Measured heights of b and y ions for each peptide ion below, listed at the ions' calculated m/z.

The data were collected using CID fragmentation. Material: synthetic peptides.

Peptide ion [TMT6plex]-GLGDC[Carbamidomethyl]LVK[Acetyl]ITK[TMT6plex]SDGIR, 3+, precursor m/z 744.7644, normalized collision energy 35
1328.745 [1] (b10), 1288.779 [2] (y9), 1227.697 [2] (b9), 1118.673 [2] (y8),
1114.613 [3] (b8), 1029.587 [8] (b15++), 1005.589 [4] (y7), 973.551 [2] (y15++),
973.045 [5] (b14++), 944.507 [100] (b7), 917.009 [5] (y14++), 904.541 [1] (y6),
887.021 [3] (b12++), 845.439 [5] (b6), 843.505 [5] (b11++), 830.984 [18] (y12++),
732.355 [4] (b5), 694.427 [2] (y10++), 644.893 [4] (y9++), 572.324 [13] (b4),
559.840 [2] (y8++), 547.283 [2] (y5), 400.276 [2] (b2), 345.224 [21] (y3),
230.629 [2] (y4++)

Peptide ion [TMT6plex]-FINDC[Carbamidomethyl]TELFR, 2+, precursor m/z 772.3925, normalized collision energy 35
1369.666 [17] (b9), 1222.598 [19] (b8), 1167.546 [31] (y9), 1109.513 [37] (b7),
1054.462 [25] (y8), 980.471 [9] (b6), 940.419 [9] (y7), 879.423 [6] (b5),
825.392 [90] (y6), 719.393 [100] (b4), 665.362 [7] (y5), 604.366 [15] (b3),
584.277 [16] (y9++), 564.314 [4] (y4), 527.735 [4] (y8++), 490.323 [16] (b2),
435.271 [20] (y3), 413.200 [2] (y6++), 377.239 [31] (b1), 333.184 [1] (y5++),
322.187 [2] (y2)

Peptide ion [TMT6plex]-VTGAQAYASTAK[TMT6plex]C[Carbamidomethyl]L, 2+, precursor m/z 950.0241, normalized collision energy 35
1607.916 [2] (b12), 1570.810 [62] (y13), 1469.762 [28] (y12), 1412.740 [15] (y11),
1341.703 [30] (y10), 1250.658 [13] (b11), 1213.645 [59] (y9), 1179.621 [7] (b10),
1142.608 [71] (y8), 1078.573 [21] (b9), 991.541 [42] (b8), 979.544 [77] (y7),
920.504 [55] (b7), 908.507 [68] (y6), 884.477 [75] (b13++), 821.475 [33] (y5),
804.461 [100] (b12++), 785.908 [2] (y13++), 757.441 [65] (b6), 720.428 [27] (y4),
686.403 [64] (b5), 671.355 [2] (y10++), 649.390 [38] (y3), 607.326 [2] (y9++),
571.807 [1] (y8++), 558.345 [30] (b4), 487.308 [22] (b3), 430.286 [19] (b2),
329.239 [25] (b1)

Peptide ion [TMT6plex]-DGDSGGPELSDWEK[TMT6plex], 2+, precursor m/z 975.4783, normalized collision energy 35
1605.759 [52] (y13), 1574.681 [14] (b13), 1548.738 [2] (y12), 1445.638 [6] (b12),
1433.711 [58] (y11), 1346.679 [8] (y10), 1289.657 [8] (y9), 1259.559 [76] (b11),
1232.636 [15] (y8), 1144.532 [6] (b10), 1135.583 [2] (y7), 1057.500 [14] (b9),
1006.541 [18] (y6), 944.416 [26] (b8), 893.457 [23] (y5), 815.373 [2] (b7),
806.425 [9] (y4), 803.383 [2] (y13++), 718.320 [16] (b6), 717.359 [3] (y11++),
691.398 [100] (y3), 673.843 [3] (y10++), 661.299 [7] (b5), 645.332 [1] (y9++),
604.278 [6] (b4), 517.246 [66] (b3), 505.318 [7] (y2), 402.219 [3] (b2),
376.276 [20] (y1), 345.197 [43] (b1)

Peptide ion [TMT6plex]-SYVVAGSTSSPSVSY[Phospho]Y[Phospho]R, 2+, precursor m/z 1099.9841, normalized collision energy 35
1882.766 [3] (y16), 1781.820 [1] (b15), 1719.703 [6] (y15), 1620.634 [17] (y14),
1538.790 [2] (b14), 1521.566 [25] (y13), 1451.758 [26] (b13), 1450.529 [21] (y12),
1393.507 [9] (y11), 1352.690 [9] (b12), 1306.475 [11] (y10), 1265.657 [3] (b11),
1205.428 [22] (y9), 1168.605 [23] (b10), 1118.396 [11] (y8), 1081.573 [100] (b9),
1031.364 [53] (y7), 994.541 [17] (b8), 934.311 [16] (y6), 893.493 [17] (b7),
860.355 [2] (y15++), 847.279 [7] (y5), 810.821 [1] (y14++), 806.461 [20] (b6),
749.440 [46] (b5), 748.210 [27] (y4), 725.768 [2] (y12++), 697.257 [1] (y11++),
678.402 [45] (b4), 661.178 [5] (y3), 603.217 [3] (y9++), 579.334 [38] (b3),
559.701 [8] (y8++), 480.266 [21] (b2), 418.149 [2] (y2), 317.202 [4] (b1)

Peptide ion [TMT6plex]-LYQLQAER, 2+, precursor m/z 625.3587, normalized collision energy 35
1075.599 [79] (b7), 946.556 [33] (b6), 907.463 [100] (y7), 875.519 [61] (b5),
747.460 [44] (b4), 744.400 [26] (y6), 634.376 [58] (b3), 616.341 [65] (y5),
506.318 [33] (b2), 503.257 [10] (y4), 375.199 [8] (y3), 343.254 [39] (b1),
304.162 [3] (y2), 252.132 [3] (y4++), 175.119 [2] (y1)

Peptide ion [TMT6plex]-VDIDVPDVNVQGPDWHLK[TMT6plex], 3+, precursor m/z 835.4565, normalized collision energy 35
1692.864 [4] (b14), 1480.785 [6] (b12), 1423.763 [17] (b11), 1422.769 [3] (y10),
1308.726 [3] (y9), 1295.704 [15] (b10), 1209.658 [5] (y8), 1196.636 [17] (b9),
1088.565 [3] (y17++), 1082.593 [42] (b8), 1081.599 [53] (y7), 1065.047 [9] (b17++),
1031.052 [10] (y16++), 1024.578 [27] (y6), 1008.505 [18] (b16++), 983.525 [34] (b7),
974.510 [4] (y15++), 927.525 [4] (y5), 916.996 [28] (y14++), 868.498 [6] (b6),
867.462 [17] (y13++), 818.936 [4] (y12++), 812.498 [20] (y4), 771.445 [100] (b5),
761.422 [27] (y11++), 711.888 [5] (y10++), 672.377 [50] (b4), 654.867 [15] (y9++),
626.419 [33] (y3), 605.333 [3] (y8++), 557.350 [4] (b3), 541.303 [36] (y7++),
512.792 [10] (y6++), 489.360 [38] (y2), 444.266 [15] (b2), 406.753 [17] (y4++),
376.276 [28] (y1), 329.239 [3] (b1), 313.713 [5] (y3++)

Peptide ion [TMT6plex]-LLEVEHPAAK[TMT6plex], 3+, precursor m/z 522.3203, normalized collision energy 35
950.551 [17] (b6), 813.492 [47] (b5), 752.462 [1] (y5), 684.449 [7] (b4),
615.403 [100] (y4), 611.853 [1] (y9++), 595.343 [7] (b9++), 585.381 [13] (b3),
559.824 [14] (b8++), 518.350 [11] (y3), 490.790 [12] (y7++), 475.779 [51] (b6++),
456.338 [2] (b2), 447.313 [34] (y2), 376.276 [22] (y1), 343.254 [2] (b1),
308.205 [58] (y4++)

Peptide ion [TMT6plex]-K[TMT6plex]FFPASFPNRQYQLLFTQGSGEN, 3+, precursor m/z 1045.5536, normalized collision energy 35
1851.898 [4] (y16), 1501.800 [4] (b22++), 1437.279 [7] (b21++), 1408.768 [13] (b20++),
1365.252 [22] (b19++), 1356.643 [4] (y12), 1336.741 [84] (b18++), 1283.755 [9] (b7),
1272.712 [29] (b17++), 1222.188 [96] (b16++), 1193.580 [4] (y11), 1148.654 [100] (b15++),
1136.687 [4] (b6), 1092.112 [47] (b14++), 1079.022 [7] (y19++), 1065.521 [4] (y10),
1049.655 [2] (b5), 1035.570 [5] (b13++), 971.541 [18] (b12++), 952.437 [18] (y9),
926.453 [5] (y16++), 890.009 [15] (b11++), 881.565 [7] (b3), 839.353 [18] (y8),
825.980 [4] (b10++), 820.905 [5] (y14++), 734.497 [2] (b2), 692.285 [16] (y7),
690.908 [2] (b8++), 642.381 [5] (b7++), 591.237 [7] (y6), 587.428 [4] (b1),
568.847 [5] (b6++), 525.331 [5] (b5++), 463.178 [9] (y5), 441.286 [5] (b3++)

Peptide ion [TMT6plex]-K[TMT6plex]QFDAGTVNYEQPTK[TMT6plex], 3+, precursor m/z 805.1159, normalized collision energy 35
1711.906 [1] (b11), 1436.758 [5] (y11), 1419.800 [3] (b9), 1305.757 [4] (b8),
1207.652 [4] (y8), 1206.688 [3] (b7), 1108.584 [12] (y7), 1105.641 [2] (b6),
1048.619 [3] (b5), 1019.536 [3] (b14++), 994.541 [9] (y6), 977.582 [8] (b4),
969.012 [1] (b13++), 920.486 [100] (b12++), 862.555 [1] (b3), 856.456 [62] (b11++),
831.477 [17] (y5), 791.935 [15] (b10++), 710.403 [55] (b9++), 702.435 [15] (y4),
654.854 [4] (y9++), 653.382 [22] (b8++), 604.330 [10] (y8++), 603.848 [13] (b7++),
587.428 [2] (b1), 574.376 [76] (y3), 554.795 [1] (y7++), 553.324 [5] (b6++),
524.813 [4] (b5++), 489.295 [27] (b4++), 477.323 [5] (y2), 431.781 [2] (b3++),
376.276 [10] (y1), 358.247 [1] (b2++), 287.692 [1] (y3++)

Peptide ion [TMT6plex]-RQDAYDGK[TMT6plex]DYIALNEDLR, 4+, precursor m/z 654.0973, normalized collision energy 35
1106.584 [3] (y9), 993.013 [8] (y15++), 984.533 [1] (b13++), 927.991 [3] (b12++),
892.473 [2] (b11++), 875.962 [1] (y13++), 835.931 [2] (b10++), 830.437 [3] (y7),
818.449 [10] (y12++), 813.757 [2] (b17+++), 776.062 [100] (b16+++), 759.400 [2] (y6),
754.399 [3] (b9++), 737.720 [4] (b15+++), 694.706 [2] (b14+++), 618.997 [6] (b12+++),
595.318 [6] (b11+++), 557.623 [3] (b10+++), 503.268 [19] (b9+++), 489.746 [9] (b6++),
432.232 [1] (b5++), 315.182 [11] (b3++), 288.203 [14] (y2)